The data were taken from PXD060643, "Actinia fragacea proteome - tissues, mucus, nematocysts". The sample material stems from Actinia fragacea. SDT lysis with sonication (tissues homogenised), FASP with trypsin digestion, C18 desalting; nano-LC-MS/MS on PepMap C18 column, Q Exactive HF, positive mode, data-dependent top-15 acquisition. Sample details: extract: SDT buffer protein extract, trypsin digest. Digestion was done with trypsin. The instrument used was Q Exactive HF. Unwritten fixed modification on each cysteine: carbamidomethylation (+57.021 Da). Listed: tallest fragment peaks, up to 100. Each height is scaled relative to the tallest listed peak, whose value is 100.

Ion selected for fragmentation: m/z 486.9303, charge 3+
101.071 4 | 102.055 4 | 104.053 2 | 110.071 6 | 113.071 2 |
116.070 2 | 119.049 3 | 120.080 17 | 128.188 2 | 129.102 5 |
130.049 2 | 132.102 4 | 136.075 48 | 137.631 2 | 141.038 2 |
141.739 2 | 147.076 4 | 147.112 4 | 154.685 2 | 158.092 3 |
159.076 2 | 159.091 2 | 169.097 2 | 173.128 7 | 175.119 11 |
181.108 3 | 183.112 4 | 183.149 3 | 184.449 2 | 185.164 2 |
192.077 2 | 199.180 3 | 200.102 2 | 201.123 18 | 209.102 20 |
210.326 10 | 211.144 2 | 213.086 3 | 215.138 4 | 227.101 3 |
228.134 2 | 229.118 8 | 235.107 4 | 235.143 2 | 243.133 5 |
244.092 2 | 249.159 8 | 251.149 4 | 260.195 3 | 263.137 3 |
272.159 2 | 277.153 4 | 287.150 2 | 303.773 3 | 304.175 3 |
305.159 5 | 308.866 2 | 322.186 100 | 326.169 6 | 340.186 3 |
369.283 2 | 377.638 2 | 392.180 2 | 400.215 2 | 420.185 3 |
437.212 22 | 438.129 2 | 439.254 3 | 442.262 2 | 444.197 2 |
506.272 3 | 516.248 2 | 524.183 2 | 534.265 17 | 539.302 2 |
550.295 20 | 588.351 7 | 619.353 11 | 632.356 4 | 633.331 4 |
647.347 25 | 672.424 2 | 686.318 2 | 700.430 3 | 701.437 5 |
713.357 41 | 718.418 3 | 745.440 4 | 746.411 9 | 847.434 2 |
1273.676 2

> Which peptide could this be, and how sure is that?
AHLPDLVYLDFR
Probability correct: 99%

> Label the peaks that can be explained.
[(322.186, "b3"), (136.075, "imm Y"), (713.357, "y5"), (647.347, "b6"), (437.212, "y3"), (550.295, "y4"), (209.102, "b2"), (201.123, "DL-CO internal"), (534.265, "b5"), (120.080, "imm F"), (175.119, "y1"), (619.353, "a6"), (746.411, "b7"), (249.159, "YL-CO internal"), (229.118, "DL internal"), (326.169, "LPD internal"), (110.071, "imm H"), (305.159, "y2-NH3"), (277.153, "YL internal"), (251.149, "HL internal"), (158.092, "y1-NH3"), (304.175, "b3-H2O"), (213.086, "PD internal"), (506.272, "a5"), (183.149, "LP-CO internal"), (439.254, "LPDL internal"), (718.418, "a7"), (263.137, "VY internal"), (181.108, "a2"), (420.185, "y3-NH3"), (211.144, "LP internal"), (235.143, "VY-CO internal"), (392.180, "YLD internal")]